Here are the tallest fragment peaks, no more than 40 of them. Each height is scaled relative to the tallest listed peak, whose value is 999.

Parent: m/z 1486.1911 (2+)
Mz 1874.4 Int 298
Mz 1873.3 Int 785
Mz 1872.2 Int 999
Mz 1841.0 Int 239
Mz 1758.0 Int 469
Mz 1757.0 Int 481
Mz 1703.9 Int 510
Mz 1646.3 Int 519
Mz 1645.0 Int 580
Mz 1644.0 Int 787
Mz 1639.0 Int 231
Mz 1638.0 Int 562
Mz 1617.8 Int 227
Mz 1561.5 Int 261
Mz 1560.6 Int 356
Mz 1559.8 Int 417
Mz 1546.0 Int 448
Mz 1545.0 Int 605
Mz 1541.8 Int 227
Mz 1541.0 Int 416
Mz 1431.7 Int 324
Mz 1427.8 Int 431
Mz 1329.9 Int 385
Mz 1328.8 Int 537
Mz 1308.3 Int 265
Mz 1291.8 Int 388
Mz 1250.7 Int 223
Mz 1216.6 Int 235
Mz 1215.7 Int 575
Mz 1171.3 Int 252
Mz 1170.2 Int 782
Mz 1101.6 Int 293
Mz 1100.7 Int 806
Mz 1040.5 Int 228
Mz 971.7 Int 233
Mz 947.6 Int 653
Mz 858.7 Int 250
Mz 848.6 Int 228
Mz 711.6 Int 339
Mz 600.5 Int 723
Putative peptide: FGE[Carbamidomethyl]LEGWAPSHYLVLDENEQPDPSGK
Confidence in the match: doubtful, 15%
Lower-ranked matches: FGELE[Carbamidomethyl]GWAPSHYLVLDENEQPDPSGK [doubtful, 10%]; [Carbamidomethyl]-FGELEGWAPSHYLVLDENEQPDPSGK [doubtful, 10%]; other [leaning, 65%]
Peak labels for the first candidate: y6+ 600.5 | a7+ 848.6 | b8+ 947.6 | y9+ 971.7 | y10+ 1100.7 | y10+ isotope 1101.6 | y21++ 1170.2 | y11+ 1215.7 | y11+ isotope 1216.6 | b11-H2O+ 1250.7 | y12+ 1328.8 | y12+ isotope 1329.9 | y13+ 1427.8 | b12+ 1431.7 | y14+ 1541.0 | y14+ isotope 1541.8 | b13+ 1545.0 | b13+ isotope 1546.0 | b14+ 1644.0 | b14+ isotope 1645.0 | y15+ 1703.9 | b15+ 1757.0 | b15+ isotope 1758.0 | y16+ 1841.0

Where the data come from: The sample analysed here came from Homo sapiens. Experimental condition: strain: MDA-MB-231; material: cells; extract: avidin pulldown of biotinylated proteins. The protease used was trypsin. Acquisition was done on LTQ Orbitrap Velos. Fragment tolerance: 0.5 m/z.